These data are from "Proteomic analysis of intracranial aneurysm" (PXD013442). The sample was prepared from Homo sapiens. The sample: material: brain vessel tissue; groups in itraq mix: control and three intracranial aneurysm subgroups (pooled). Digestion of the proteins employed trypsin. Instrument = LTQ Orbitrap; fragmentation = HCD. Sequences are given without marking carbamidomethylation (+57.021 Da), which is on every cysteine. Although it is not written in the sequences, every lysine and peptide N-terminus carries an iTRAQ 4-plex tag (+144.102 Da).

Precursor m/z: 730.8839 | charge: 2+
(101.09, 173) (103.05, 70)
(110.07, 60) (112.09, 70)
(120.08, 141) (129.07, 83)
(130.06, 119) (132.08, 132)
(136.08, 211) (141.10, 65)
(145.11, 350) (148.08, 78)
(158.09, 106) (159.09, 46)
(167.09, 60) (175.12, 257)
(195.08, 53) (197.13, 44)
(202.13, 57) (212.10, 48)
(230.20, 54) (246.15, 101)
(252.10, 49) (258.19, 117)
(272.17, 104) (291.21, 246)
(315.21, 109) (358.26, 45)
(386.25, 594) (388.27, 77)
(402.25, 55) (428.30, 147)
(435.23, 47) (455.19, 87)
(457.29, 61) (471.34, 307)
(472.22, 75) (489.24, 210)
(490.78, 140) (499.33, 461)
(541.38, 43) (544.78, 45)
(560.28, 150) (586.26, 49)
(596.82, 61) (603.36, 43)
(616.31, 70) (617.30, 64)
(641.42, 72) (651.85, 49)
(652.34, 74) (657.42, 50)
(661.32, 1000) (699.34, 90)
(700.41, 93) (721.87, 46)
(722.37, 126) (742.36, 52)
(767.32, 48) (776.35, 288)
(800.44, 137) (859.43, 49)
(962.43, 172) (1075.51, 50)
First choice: LQIWDTAGQER
Match confidence: 65%
Also possible: LQLWDTAGQER (confidence 30%)
Neutral mass: 1459.753 Da
Fragment annotation, taking the likeliest candidate: imm R-NH3 = 112.09 | internal-AG = 129.07 | intact tag = 145.11 | y1-NH3 = 158.09 | imm W = 159.09 | y1 = 175.12 | a1 = 230.20 | b1 = 258.19 | a2 = 358.26 | b2 = 386.25 | a3 = 471.34 | y4-NH3 = 472.22 | y4 = 489.24 | b3 = 499.33 | y5 = 560.28 | y6 = 661.32 | precursor-H2O²⁺ = 721.87 | precursor-NH3²⁺ = 722.37 | y7 = 776.35 | b5 = 800.44 | y8 = 962.43 | y9 = 1075.51